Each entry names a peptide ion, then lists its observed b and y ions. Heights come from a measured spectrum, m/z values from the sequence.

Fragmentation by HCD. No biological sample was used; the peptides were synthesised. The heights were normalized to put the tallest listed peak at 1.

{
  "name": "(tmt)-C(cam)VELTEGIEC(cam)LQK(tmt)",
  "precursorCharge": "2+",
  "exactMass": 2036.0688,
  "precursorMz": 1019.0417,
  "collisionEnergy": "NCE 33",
  "mzs": [376.276, 390.201, 489.269, 504.334, 617.418, 618.312, 731.396, 777.449, 832.444, 906.492, 961.486, 1076.597, 1131.592, 1205.640, 1260.634, 1306.687, 1419.771, 1533.749, 1548.814, 1647.882, 1661.808],
  "intensities": [0.88, 0.89, 0.49, 0.48, 0.22, 1.00, 0.56, 0.39, 0.34, 0.40, 0.40, 0.49, 0.22, 0.24, 0.18, 0.32, 0.17, 0.05, 0.15, 0.07, 0.07],
  "annotation": ["y(1)", "b(1)", "b(2)", "y(2)", "y(3)", "b(3)", "b(4)", "y(4)", "b(5)", "y(5)", "b(6)", "y(7)", "b(8)", "y(8)", "b(9)", "y(9)", "y(10)", "b(11)", "y(11)", "y(12)", "b(12)"]
}

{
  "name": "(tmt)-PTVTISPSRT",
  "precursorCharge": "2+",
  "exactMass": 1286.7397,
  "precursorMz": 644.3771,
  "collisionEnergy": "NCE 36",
  "mzs": [120.066, 276.167, 428.271, 460.251, 527.339, 547.283, 584.848, 628.387, 660.367, 741.471, 761.415, 828.503, 860.484, 961.531, 1012.588],
  "intensities": [0.05, 0.06, 0.34, 0.22, 0.33, 0.15, 0.49, 0.62, 0.25, 0.57, 0.42, 1.00, 0.35, 0.35, 0.18],
  "annotation": ["y(1)", "y(2)", "b(2)", "y(4)", "b(3)", "y(5)", "b(9)²⁺", "b(4)", "y(6)", "b(5)", "y(7)", "b(6)", "y(8)", "y(9)", "b(8)"]
}

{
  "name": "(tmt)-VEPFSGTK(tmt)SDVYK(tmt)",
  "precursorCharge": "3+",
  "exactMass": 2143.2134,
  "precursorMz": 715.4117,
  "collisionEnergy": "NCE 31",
  "mzs": [329.239, 376.276, 458.281, 539.339, 599.366, 638.407, 652.884, 678.400, 696.400, 702.402, 721.916, 753.434, 753.914, 803.448, 840.466, 843.977, 884.980, 908.498],
  "intensities": [0.35, 0.30, 0.70, 0.15, 0.05, 0.50, 0.15, 0.05, 0.10, 0.05, 0.10, 0.10, 0.90, 0.10, 0.10, 1.00, 0.10, 0.40],
  "annotation": ["b(1)", "y(1)", "b(2)", "y(2)", "y(6)²⁺", "y(3)", "b(8)²⁺", "y(8)²⁺", "b(9)²⁺", "b(4)", "y(9)²⁺", "y(4)", "b(10)²⁺", "b(11)²⁺", "y(5)", "y(11)²⁺", "b(12)²⁺", "y(12)²⁺"]
}

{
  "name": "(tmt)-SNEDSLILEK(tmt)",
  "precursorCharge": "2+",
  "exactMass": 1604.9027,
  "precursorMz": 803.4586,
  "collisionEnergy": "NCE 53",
  "mzs": [317.202, 376.276, 431.245, 505.318, 560.288, 618.402, 675.315, 731.486, 762.347, 875.431],
  "intensities": [0.54, 0.30, 0.25, 0.07, 0.20, 0.05, 1.00, 0.01, 0.35, 0.07],
  "annotation": ["b(1)", "y(1)", "b(2)", "y(2)", "b(3)", "y(3)", "b(4)", "y(4)", "b(5)", "b(6)"]
}

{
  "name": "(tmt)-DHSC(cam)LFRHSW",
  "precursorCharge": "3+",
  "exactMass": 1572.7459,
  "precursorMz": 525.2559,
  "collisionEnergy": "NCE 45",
  "mzs": [205.097, 241.632, 285.148, 292.129, 345.197, 365.163, 421.705, 429.188, 482.256, 569.288, 573.290, 585.289, 685.335, 729.319, 732.358, 842.403, 845.442, 989.471, 1005.472],
  "intensities": [0.20, 0.38, 0.17, 0.09, 1.00, 0.11, 0.04, 0.07, 0.35, 0.13, 0.08, 0.04, 0.03, 0.06, 0.11, 0.04, 0.07, 0.04, 0.05],
  "annotation": ["y(1)", "b(2)²⁺", "b(3)²⁺", "y(2)", "b(1)", "b(4)²⁺", "b(5)²⁺", "y(3)", "b(2)", "b(3)", "b(7)²⁺", "y(4)", "b(9)²⁺", "b(4)", "y(5)", "b(5)", "y(6)", "b(6)", "y(7)"]
}

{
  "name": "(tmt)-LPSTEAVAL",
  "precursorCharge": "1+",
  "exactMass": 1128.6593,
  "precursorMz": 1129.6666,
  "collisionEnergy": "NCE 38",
  "mzs": [203.139, 343.254, 440.307, 527.339, 628.387, 757.429, 787.420, 828.466, 927.535, 998.572],
  "intensities": [0.02, 1.00, 0.07, 0.10, 0.10, 0.40, 0.01, 0.34, 0.11, 0.04],
  "annotation": ["y(2)", "b(1)", "b(2)", "b(3)", "b(4)", "b(5)", "y(8)", "b(6)", "b(7)", "b(8)"]
}

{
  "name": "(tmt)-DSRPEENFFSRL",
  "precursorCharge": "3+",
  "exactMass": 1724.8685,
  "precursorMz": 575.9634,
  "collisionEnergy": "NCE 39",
  "mzs": [132.102, 288.203, 294.669, 335.190, 345.197, 375.235, 407.716, 432.229, 472.238, 521.254, 522.303, 529.259, 569.780, 588.330, 602.793, 669.372, 676.328, 691.347, 719.844, 783.415, 912.457, 1041.500, 1138.553],
  "intensities": [0.12, 0.06, 0.44, 0.06, 1.00, 0.16, 0.19, 0.19, 0.16, 0.03, 0.22, 0.72, 0.03, 0.03, 0.41, 0.16, 0.16, 0.47, 0.12, 0.16, 0.09, 0.06, 0.16],
  "annotation": ["y(1)", "y(2)", "b(3)²⁺", "y(5)²⁺", "b(1)", "y(3)", "b(5)²⁺", "b(2)", "b(6)²⁺", "y(8)²⁺", "y(4)", "b(7)²⁺", "y(9)²⁺", "b(3)", "b(8)²⁺", "y(5)", "b(9)²⁺", "y(11)²⁺", "b(10)²⁺", "y(6)", "y(7)", "y(8)", "y(9)"]
}

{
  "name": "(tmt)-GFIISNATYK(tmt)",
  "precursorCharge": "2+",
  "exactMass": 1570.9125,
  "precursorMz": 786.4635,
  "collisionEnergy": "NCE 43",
  "mzs": [287.192, 376.276, 434.260, 539.339, 547.344, 640.387, 660.428, 711.424, 747.460, 825.467, 861.503, 912.499, 932.540, 1025.583, 1033.588, 1138.667, 1196.651],
  "intensities": [0.44, 0.37, 1.00, 0.23, 0.70, 0.15, 0.26, 0.09, 0.12, 0.05, 0.15, 0.15, 0.09, 0.05, 0.04, 0.02, 0.01],
  "annotation": ["b(1)", "y(1)", "b(2)", "y(2)", "b(3)", "y(3)", "b(4)", "y(4)", "b(5)", "y(5)", "b(6)", "y(6)", "b(7)", "y(7)", "b(8)", "y(8)", "b(9)"]
}